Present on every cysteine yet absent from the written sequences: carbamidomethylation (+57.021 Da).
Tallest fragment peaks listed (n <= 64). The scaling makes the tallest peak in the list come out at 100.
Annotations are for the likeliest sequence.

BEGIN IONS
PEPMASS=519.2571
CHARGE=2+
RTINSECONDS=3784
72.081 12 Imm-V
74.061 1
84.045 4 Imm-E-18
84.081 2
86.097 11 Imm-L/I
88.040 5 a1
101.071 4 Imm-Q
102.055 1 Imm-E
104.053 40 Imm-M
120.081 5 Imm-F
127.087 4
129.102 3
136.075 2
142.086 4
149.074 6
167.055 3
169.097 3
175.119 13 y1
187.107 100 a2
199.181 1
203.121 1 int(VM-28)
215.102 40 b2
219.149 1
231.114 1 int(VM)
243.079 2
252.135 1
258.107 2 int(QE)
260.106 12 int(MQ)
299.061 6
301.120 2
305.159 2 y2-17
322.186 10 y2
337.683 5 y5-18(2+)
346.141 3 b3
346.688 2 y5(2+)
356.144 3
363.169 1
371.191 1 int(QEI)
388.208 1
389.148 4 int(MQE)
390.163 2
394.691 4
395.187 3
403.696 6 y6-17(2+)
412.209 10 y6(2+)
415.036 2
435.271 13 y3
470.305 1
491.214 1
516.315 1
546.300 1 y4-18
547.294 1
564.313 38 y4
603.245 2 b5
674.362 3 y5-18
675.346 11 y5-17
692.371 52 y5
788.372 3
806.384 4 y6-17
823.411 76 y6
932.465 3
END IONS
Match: DVMQEIFR
Match confidence: 99%
Alternatives: none found
Mods: none; Monoisotopic mass: 1036.5012 Da; Precursor error: -1.5 ppm; Share of listed intensity explained: 88%; Bond coverage: 6 of 7; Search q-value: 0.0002; Source protein: Zinc finger protein 670 (ZNF670, Q9BS34); Location: 31-38; Precursor neutral mass: 1036.500 Da; Residues whose order the peaks leave open: D1-V2

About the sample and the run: organism=Homo sapiens. The sample: strain: HEK293T; material: cells; genotype: FLAG-KAP1 overexpression. Cleaved with trypsin. Mass spectrometer: Q Exactive. Fragmentation method: HCD.